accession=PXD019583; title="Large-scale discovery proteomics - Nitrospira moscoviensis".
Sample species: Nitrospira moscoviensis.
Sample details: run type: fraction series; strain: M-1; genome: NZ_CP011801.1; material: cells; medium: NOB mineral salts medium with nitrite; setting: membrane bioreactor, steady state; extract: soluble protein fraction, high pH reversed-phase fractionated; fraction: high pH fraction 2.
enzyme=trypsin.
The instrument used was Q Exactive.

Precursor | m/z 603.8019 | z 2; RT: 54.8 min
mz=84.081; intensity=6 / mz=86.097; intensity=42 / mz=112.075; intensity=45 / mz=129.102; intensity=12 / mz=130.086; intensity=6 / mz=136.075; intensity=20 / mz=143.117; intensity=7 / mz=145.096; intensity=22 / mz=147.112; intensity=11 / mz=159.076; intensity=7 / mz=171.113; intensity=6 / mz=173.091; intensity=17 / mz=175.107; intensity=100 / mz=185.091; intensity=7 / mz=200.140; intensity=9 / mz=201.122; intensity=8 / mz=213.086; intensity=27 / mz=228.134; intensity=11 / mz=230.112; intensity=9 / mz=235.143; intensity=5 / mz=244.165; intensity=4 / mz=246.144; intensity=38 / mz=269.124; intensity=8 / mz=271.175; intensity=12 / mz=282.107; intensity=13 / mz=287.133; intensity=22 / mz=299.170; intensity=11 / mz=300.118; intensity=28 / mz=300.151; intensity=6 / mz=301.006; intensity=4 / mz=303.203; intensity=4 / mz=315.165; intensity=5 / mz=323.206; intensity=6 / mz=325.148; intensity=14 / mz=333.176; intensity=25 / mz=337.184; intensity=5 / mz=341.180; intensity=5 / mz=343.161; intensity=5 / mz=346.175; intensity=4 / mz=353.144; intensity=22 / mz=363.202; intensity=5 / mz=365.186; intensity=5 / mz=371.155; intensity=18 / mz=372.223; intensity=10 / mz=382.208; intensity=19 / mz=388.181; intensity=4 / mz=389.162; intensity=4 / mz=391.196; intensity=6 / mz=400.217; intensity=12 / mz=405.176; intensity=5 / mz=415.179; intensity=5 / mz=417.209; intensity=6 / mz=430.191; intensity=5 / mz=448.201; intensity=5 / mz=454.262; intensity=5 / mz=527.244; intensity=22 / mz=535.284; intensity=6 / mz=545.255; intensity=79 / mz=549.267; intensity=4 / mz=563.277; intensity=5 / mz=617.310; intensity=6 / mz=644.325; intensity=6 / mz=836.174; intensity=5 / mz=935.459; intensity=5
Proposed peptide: TAGGIYVPDSAK[Formyl] - 50% / TAGGIYVPDS[Formyl]AK - 40%
Protein match: Co-chaperonin GroES (groS, A0A0K2GAU8); Protein's organism: Nitrospira moscoviensis; Precursor neutral mass: 1205.589 Da
Fragment matches for the leading candidate:
ion	m/z
Imm-L/I	86.097
Imm-Y	136.075
int. GI-28	143.117
a2	145.096
int. SA	159.076
int. GI	171.113
b2	173.091
y1	175.107
int. PD-28	185.091
int. PD	213.086
y2-18	228.134
b3	230.112
y2	246.144
b4-18	269.124
int. PDS-18	282.107
b4	287.133
int. AGGI	299.170
int. PDS	300.118
y3-18	315.165
y3	333.176
int. PDSA	371.155
a5	372.223
b5-18	382.208
int. GGIY	391.196
b5	400.217
y4-18	430.191
y4	448.201
y5-18	527.244
a6	535.284
y5	545.255
b6	563.277
y6	644.325